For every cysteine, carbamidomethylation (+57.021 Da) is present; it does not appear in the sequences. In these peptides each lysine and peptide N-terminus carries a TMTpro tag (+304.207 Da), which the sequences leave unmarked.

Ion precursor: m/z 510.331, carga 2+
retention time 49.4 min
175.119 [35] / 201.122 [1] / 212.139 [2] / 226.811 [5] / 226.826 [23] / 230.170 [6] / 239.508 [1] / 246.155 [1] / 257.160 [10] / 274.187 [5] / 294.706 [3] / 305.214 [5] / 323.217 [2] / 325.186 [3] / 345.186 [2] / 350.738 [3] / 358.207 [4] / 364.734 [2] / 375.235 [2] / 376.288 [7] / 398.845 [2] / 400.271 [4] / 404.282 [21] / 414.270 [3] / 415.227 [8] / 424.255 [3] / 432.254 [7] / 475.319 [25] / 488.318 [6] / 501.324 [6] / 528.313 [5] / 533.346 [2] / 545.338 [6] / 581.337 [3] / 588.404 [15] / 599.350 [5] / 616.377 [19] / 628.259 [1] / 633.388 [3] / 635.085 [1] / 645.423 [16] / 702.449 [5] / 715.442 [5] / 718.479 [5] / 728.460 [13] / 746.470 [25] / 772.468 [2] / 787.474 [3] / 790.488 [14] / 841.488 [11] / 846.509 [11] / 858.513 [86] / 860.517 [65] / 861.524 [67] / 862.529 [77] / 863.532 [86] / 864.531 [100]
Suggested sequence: VAIGTVR (99%)
Calculated mass: 1018.6460 Da | Intensity explained: 28% | Cleavages seen: 6 of 6 | Protein: Carbamoyl phosphate synthase small chain (carA, Q6MPJ7) | Protein's organism: Bdellovibrio bacteriovorus | Neutral mass: 1018.647 Da
Peak annotations: y1 (175.119), b5 (746.470), b2 (475.319), b1 (404.282), y6 (616.377), b4 (645.423), b3 (588.404), b5-H2O (728.460), y2-NH3 (257.160), y4-NH3 (415.227), a1 (376.288), y4 (432.254), y5 (545.338), precursor-H2O++ (501.324), cleaved tag (305.214), y5-NH3 (528.313), a5 (718.479), y2 (274.187), y6-NH3 (599.350), y3-NH3 (358.207), y3 (375.235)

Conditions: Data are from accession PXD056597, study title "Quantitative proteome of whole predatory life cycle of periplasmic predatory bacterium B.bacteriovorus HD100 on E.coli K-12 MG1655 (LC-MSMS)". Material from Bdellovibrio bacteriovorus HD100 was analysed. The digesting enzyme was trypsin. Instrument used: Orbitrap Fusion Lumos.